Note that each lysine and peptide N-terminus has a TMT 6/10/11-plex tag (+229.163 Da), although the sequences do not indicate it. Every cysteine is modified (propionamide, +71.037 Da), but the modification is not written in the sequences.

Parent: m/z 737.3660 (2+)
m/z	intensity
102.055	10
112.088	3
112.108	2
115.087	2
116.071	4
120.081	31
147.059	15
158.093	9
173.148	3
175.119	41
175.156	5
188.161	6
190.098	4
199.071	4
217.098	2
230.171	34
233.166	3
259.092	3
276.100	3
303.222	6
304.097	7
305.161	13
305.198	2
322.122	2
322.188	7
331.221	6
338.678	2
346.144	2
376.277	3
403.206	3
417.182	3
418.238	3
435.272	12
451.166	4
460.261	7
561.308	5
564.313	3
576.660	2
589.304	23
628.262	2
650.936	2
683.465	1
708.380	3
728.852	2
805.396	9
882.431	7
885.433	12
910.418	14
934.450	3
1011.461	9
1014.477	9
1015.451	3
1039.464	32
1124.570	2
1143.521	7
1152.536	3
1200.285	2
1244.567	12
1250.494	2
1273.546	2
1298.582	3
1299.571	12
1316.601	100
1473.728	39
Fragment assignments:
175.12  y1 +R
322.19  y2 +F
435.27  y3 +I
564.31  y4 +E
885.43  y6 +FC
1014.48  y7 +E
1143.52  y8 +E
331.22  b1 +T
460.26  b2 +E
589.30  b3 +E
910.42  b5 +FC
1039.46  b6 +E
1152.54  b7 +I
158.09  y1-NH3
305.16  y2-NH3
303.22  a1
561.31  a3
882.43  a5
728.85  parent-NH3^2+
1473.73  parent
259.09  internal EE
276.10  internal CE-CO
304.10  internal CE
322.12  internal FC
417.18  internal CEI
451.17  internal EFC
102.06  Imm-E
112.09  Imm-R-NH3
120.08  Imm-F
230.17  cleaved tag
Best match: TEEFCEIFR
Match probability: 99%
Formula: C63[13C]4H101N14[15N]O20S
Monoisotopic mass: 1472.7173 Da
Matched intensity: 60%
Bonds covered: 7 of 8
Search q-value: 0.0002
Neutral mass: 1472.717 Da
Residues whose order the peaks leave open: F4-C5

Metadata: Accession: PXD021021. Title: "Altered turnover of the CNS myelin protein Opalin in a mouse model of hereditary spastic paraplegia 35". Species: Mus musculus. The protease used was trypsin. Spectrometer: LTQ Orbitrap Velos. Processing: isotope clusters collapsed and converted to charge 1; other peaks left as measured.